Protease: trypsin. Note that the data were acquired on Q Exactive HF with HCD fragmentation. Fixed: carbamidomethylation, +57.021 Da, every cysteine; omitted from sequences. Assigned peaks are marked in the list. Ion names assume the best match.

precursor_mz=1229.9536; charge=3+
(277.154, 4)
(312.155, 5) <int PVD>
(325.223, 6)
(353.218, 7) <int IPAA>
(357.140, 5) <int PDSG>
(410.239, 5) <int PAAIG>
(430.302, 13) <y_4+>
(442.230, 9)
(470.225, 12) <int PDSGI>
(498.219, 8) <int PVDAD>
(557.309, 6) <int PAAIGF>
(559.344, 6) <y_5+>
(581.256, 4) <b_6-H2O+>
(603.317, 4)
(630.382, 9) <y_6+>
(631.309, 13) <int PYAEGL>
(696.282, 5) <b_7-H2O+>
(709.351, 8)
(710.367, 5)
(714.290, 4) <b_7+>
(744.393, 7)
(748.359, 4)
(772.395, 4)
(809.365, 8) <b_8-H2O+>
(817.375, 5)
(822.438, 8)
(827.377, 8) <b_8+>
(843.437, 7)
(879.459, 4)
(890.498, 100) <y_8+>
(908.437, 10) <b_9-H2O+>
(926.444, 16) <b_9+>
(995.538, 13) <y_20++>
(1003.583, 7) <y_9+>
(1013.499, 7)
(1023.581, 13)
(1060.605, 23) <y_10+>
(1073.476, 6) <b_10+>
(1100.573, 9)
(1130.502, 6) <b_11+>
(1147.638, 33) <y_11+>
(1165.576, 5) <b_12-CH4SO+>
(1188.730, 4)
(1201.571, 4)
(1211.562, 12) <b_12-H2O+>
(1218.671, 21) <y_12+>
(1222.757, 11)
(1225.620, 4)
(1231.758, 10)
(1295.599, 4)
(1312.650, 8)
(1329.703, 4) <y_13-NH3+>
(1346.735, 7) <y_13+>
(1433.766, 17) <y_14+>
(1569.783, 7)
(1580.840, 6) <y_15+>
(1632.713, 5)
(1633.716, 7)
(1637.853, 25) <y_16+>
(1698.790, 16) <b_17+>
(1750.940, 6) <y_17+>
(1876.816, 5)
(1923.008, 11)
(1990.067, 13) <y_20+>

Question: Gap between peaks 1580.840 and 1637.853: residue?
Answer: Between the peaks lies a gap of 57.013, matching glycine (G), for which the residue mass is 57.021.

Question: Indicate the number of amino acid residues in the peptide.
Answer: Its length is 37 residues.

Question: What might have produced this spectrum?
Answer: ESPVDADLVM[Oxidation]GVPDSGIPAAIGFSQASGIPYAEGLIK (almost certain)